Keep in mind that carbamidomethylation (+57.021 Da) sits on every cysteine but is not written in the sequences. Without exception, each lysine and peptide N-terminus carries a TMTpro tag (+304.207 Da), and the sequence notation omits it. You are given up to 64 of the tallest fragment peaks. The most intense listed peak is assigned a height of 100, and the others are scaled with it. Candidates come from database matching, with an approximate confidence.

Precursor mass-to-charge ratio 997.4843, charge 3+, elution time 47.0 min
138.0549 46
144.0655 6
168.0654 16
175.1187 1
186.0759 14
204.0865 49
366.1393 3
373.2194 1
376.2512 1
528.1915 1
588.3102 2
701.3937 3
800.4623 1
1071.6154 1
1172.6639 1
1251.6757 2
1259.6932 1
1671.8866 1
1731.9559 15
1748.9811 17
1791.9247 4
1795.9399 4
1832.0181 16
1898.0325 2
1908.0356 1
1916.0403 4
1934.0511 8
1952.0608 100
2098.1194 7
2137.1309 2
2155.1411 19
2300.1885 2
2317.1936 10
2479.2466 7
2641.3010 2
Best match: AN(HexNAc3Hex3Fuc1)STGTLVITNPTR (confidence 90%)
Mods: an N-glycan of composition HexNAc3Hex3Fuc1 on N2
Precursor error: +0.4 ppm
Matched intensity: 84%
Bond coverage: 9 of 13
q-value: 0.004
Protein: Contactin-1 (Cntn1, Q63198)
Position in protein: 493-506
Taxon: Rattus norvegicus
Observed mass: 2989.431 Da
Stretches of unproven order: G5-L7, T10-N11, P12-T13
Explained peaks:
138.0549 46 HexNAc fragment
144.0655 6 HexNAc fragment
168.0654 16 HexNAc-2H2O
175.1187 1 y1
186.0759 14 HexNAc-H2O
204.0865 49 HexNAc
366.1393 3 HexHexNAc
373.2194 1 y3
376.2512 1 b1
528.1915 1 Hex2HexNAc
588.3102 2 y5
701.3937 3 y6
800.4623 1 y7
1071.6154 1 y10
1172.6639 1 y11
1251.6757 2 n/a
1259.6932 1 y12
1671.8866 1 n/a
1731.9559 15 n/a
1748.9811 17 Y0
1791.9247 4 n/a
1795.9399 4 n/a
1832.0181 16 n/a
1898.0325 2 n/a
1908.0356 1 n/a
1916.0403 4 n/a
1934.0511 8 n/a
1952.0608 100 Y1
2098.1194 7 Y1+Fuc
2137.1309 2 n/a
2155.1411 19 Y2
2300.1885 2 n/a
2317.1936 10 Y3
2479.2466 7 Y4
2641.3010 2 Y5

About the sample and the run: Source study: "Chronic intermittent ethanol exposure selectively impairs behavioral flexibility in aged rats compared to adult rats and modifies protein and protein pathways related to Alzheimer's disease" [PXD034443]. Sample origin: Rattus norvegicus. Sample conditions: material: hippocampus; time: aged (70 weeks old at start); tmt mix: ethanol gavage and water gavage rats; fraction: 24. Digested with trypsin. Acquisition instrument: Q Exactive HF.